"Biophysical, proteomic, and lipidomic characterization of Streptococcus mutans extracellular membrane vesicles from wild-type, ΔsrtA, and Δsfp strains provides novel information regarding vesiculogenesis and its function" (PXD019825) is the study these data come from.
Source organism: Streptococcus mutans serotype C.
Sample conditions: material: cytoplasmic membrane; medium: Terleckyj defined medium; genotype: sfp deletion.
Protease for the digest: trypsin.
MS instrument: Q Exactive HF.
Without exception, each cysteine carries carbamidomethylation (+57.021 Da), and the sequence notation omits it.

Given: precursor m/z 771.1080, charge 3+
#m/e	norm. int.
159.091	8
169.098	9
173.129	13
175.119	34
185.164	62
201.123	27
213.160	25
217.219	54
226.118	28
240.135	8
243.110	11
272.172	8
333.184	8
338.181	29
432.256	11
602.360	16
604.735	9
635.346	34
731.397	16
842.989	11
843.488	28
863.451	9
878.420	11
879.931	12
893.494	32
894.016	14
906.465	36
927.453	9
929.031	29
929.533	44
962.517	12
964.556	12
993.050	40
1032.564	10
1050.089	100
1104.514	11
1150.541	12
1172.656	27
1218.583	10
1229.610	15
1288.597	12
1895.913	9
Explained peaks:
173.129 → internal-SL-CO
175.119 → y1
185.164 → a2
201.123 → internal-SL
213.160 → b2
243.110 → internal-NGA
635.346 → y5
842.989 → y15(2+)
863.451 → y7
929.031 → y17(2+)
929.533 → y17(2+) 13C
962.517 → y8
964.556 → y18(2+)
993.050 → y19(2+)
1050.089 → y20(2+)
1172.656 → y10
Candidate sequences:
- VINGAATSLGRVPIVLDIFAER (confidence 0.90)
Modifications: none
Molecular formula: C104H175N29O30
Calculated mass: 2310.3060 Da
Intensity explained: 53%
Backbone bonds with an ion: 10 of 21
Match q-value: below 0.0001
Neutral mass: 2310.302 Da